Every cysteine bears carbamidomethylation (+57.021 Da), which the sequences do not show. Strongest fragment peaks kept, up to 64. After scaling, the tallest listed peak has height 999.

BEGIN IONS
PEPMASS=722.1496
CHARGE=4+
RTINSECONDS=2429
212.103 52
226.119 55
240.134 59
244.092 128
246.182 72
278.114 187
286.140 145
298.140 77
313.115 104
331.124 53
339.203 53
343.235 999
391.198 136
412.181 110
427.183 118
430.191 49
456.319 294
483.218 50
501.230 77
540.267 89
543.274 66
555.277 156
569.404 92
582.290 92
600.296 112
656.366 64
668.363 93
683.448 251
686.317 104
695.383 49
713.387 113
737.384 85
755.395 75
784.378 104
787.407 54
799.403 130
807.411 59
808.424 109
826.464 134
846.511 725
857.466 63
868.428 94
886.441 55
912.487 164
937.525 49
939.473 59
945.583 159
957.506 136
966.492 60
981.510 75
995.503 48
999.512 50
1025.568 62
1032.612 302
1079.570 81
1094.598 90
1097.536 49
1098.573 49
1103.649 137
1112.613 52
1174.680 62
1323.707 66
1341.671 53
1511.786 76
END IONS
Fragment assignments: 246.182 = y2 +VK, 343.235 = y3 +P, 456.319 = y4 +L, 569.404 = y5 +L, 683.448 = y6 +N, 846.511 = y7 +Y, 945.583 = y8 +V, 1032.612 = y9 +S, 1103.649 = y10 +A, 1174.680 = y11 +A, 286.140 = b3 +AVD, 501.230 = b5 +QS, 600.296 = b6 +V, 713.387 = b7 +L, 826.464 = b8 +L, 957.506 = b9 +M, 1511.786 = b14, 483.218 = b5-H2O, 582.290 = b6-H2O, 244.092 = internal-DQ, 278.114 = internal-YN, 298.140 = internal-PEA, 313.115 = internal-DQS-H2O, 331.124 = internal-DQS, 391.198 = internal-YNL, 427.183 = internal-PEAE, 430.191 = internal-VDQS, 540.267 = internal-PEAEL
Possible identities:
* AVDQSVLLMKPEAELSAASVYNLLPVK - 99%
PTMs: none | Chemical formula: C130H217N31O40S | Theoretical neutral mass: 2884.5620 Da | Error: +2.5 ppm | Intensity explained: 65% | Bond coverage: 17 of 26 | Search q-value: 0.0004

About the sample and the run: Sample species: Ursus arctos arctos. Sample details: material: blood plasma (EDTA); extract: 50K MWCO filter permeate. Proteolysis: trypsin. Note that the data were acquired on Q Exactive HF with HCD fragmentation.